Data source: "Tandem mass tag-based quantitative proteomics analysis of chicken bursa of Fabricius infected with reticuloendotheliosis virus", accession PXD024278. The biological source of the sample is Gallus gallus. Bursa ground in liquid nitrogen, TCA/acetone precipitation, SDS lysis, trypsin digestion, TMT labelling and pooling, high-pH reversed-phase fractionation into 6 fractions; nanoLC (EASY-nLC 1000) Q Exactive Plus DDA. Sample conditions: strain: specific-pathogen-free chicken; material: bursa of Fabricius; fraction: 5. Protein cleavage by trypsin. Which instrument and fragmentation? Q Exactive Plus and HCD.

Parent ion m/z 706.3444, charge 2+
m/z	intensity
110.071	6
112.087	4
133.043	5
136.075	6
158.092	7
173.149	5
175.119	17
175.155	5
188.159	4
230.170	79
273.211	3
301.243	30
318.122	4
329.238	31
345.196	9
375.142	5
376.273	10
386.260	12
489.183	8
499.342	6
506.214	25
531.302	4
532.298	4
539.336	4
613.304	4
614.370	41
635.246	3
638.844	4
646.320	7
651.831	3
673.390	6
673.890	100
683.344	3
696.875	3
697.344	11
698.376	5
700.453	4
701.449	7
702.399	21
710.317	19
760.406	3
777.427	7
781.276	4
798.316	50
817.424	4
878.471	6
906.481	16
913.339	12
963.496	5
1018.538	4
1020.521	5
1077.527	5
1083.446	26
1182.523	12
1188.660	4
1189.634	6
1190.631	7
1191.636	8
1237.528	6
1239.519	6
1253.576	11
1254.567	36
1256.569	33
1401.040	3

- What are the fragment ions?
  175.119: y1 +R
506.214: y5
635.246: y6 +E
798.316: y7 +Y
913.339: y8 +D
1083.446: y10 +GI
329.238: b1 +[TMT6plex]-V
386.260: b2 +G
499.342: b3 +I
614.370: b4 +D
777.427: b5 +Y
906.481: b6 +E
963.496: b7 +G
1020.521: b8 +G
1077.527: b9 +G
158.092: y1-17
318.122: y2-17
375.142: y3-17
489.183: y5-17
301.243: a1
697.344: p-18^2
112.087: imm(R-17)
133.043: imm(C(cam))
136.075: imm(Y)
230.170: cleaved tag

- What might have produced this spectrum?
  [TMT6plex]-VGIDYEGGGC[Carbamidomethyl]R (confidence 0.99)

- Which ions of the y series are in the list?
  y1, y5, y6, y7, y8 and y10.